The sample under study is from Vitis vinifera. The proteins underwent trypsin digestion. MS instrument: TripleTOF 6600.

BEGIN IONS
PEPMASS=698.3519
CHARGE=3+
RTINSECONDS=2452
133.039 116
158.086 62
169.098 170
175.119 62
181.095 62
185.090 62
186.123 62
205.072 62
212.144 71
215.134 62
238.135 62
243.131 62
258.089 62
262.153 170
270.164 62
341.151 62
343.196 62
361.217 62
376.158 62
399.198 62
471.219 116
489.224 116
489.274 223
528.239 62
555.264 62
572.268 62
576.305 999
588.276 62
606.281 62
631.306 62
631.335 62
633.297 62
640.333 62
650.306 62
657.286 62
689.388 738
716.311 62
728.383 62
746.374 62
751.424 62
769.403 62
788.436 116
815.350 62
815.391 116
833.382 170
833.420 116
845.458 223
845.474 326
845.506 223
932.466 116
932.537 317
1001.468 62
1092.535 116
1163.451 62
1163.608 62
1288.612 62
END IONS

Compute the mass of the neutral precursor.
(m/z − 1.00728) × 3 = 2092.034 Da.

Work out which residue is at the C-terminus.
It is arginine (R).

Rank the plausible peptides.
EIVM(ox)GSLSPAC(cam)SGVISQVSR
Estimated probability: 0.99
Also possible: none

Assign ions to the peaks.
y1 +R = 175.119 | y2 +S = 262.153 | y3 +V = 361.217 | y4 +Q = 489.274 | y5 +S = 576.305 | y6 +I = 689.388 | y7 +V = 788.436 | y8 +G = 845.474 | y9 +S = 932.537 | y10 +C(cam) = 1092.535 | y11 +A = 1163.608 | b2 +EI = 243.131 | b4 +VM(ox) = 489.224 | b6 +GS = 633.297 | b7 +L = 746.374 | b8 +S = 833.420 | b10 +PA = 1001.468 | y1-NH3 = 158.086 | y3-H2O = 343.196 | b4-H2O = 471.219 | b5-H2O = 528.239 | b7-H2O = 728.383 | b8-CH4SO = 769.403 | b8-H2O = 815.391 | a2 = 215.134 | int(PA) = 169.098 | int(SP) = 185.090 | imm(C(cam)) = 133.039